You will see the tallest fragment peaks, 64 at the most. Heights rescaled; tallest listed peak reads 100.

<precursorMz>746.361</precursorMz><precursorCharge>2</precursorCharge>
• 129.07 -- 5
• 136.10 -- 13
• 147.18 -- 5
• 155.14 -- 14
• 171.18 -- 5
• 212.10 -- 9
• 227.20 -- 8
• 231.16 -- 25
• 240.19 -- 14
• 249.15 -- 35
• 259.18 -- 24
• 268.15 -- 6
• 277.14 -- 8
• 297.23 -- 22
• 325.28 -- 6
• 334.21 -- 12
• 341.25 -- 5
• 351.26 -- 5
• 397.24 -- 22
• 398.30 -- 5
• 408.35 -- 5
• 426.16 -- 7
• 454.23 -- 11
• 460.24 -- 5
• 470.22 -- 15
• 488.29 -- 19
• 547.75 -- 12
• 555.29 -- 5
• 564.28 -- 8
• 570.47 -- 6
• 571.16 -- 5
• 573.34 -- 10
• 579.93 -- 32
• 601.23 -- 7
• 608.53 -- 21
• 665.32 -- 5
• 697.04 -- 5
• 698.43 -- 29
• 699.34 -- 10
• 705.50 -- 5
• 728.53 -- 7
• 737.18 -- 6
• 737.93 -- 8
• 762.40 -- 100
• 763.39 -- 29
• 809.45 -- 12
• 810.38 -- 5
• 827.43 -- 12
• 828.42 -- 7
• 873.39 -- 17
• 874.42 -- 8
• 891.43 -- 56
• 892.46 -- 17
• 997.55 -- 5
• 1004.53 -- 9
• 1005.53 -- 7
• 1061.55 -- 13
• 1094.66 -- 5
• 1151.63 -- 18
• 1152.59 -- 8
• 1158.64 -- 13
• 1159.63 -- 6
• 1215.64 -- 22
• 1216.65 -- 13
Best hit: (ac)-AYGPGIEPTGNM(ox)VK 0.80
Measured neutral mass: 1490.707 Da
Peak identities:
• 129.07 -- 5 [y1-H2O]
• 136.10 -- 13 [immonium Y]
• 147.18 -- 5 [y1]
• 155.14 -- 14 [?]
• 171.18 -- 5 [?]
• 212.10 -- 9 [?]
• 227.20 -- 8 [?]
• 231.16 -- 25 [?]
• 240.19 -- 14 [?]
• 249.15 -- 35 [a2]
• 259.18 -- 24 [b2-H2O]
• 268.15 -- 6 [?]
• 277.14 -- 8 [b2]
• 297.23 -- 22 [?]
• 325.28 -- 6 [?]
• 334.21 -- 12 [b3]
• 341.25 -- 5 [?]
• 351.26 -- 5 [?]
• 397.24 -- 22 [?]
• 398.30 -- 5 [?]
• 408.35 -- 5 [?]
• 426.16 -- 7 [?]
• 454.23 -- 11 [?]
• 460.24 -- 5 [a5]
• 470.22 -- 15 [b5-H2O]
• 488.29 -- 19 [b5]
• 547.75 -- 12 [?]
• 555.29 -- 5 [?]
• 564.28 -- 8 [y5]
• 570.47 -- 6 [?]
• 571.16 -- 5 [?]
• 573.34 -- 10 [a6]
• 579.93 -- 32 [y11^2]
• 601.23 -- 7 [b6]
• 608.53 -- 21 [y12^2]
• 665.32 -- 5 [y6]
• 697.04 -- 5 [?]
• 698.43 -- 29 [?]
• 699.34 -- 10 [?]
• 705.50 -- 5 [?]
• 728.53 -- 7 [?]
• 737.18 -- 6 [?]
• 737.93 -- 8 [?]
• 762.40 -- 100 [y7]
• 763.39 -- 29 [y7+i]
• 809.45 -- 12 [b8-H2O]
• 810.38 -- 5 [b8-H2O+i]
• 827.43 -- 12 [b8]
• 828.42 -- 7 [b8+i]
• 873.39 -- 17 [y8-H2O]
• 874.42 -- 8 [?]
• 891.43 -- 56 [y8]
• 892.46 -- 17 [y8+i]
• 997.55 -- 5 [?]
• 1004.53 -- 9 [y9]
• 1005.53 -- 7 [y9+i]
• 1061.55 -- 13 [y10]
• 1094.66 -- 5 [?]
• 1151.63 -- 18 [?]
• 1152.59 -- 8 [?]
• 1158.64 -- 13 [y11]
• 1159.63 -- 6 [y11+i]
• 1215.64 -- 22 [y12]
• 1216.65 -- 13 [y12+i]

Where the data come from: The study covers Homo sapiens and Mus musculus. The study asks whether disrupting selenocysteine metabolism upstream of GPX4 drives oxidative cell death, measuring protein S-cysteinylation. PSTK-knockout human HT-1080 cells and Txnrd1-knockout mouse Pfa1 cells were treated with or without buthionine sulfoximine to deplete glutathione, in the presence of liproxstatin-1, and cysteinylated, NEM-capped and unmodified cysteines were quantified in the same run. Recorded for this sample: extract: in-gel tryptic digest. Cleaved with trypsin. The spectra come from Orbitrap Fusion Lumos, and fragmentation was by HCD. Fragments were measured at unit resolution, so match them within 0.5 m/z.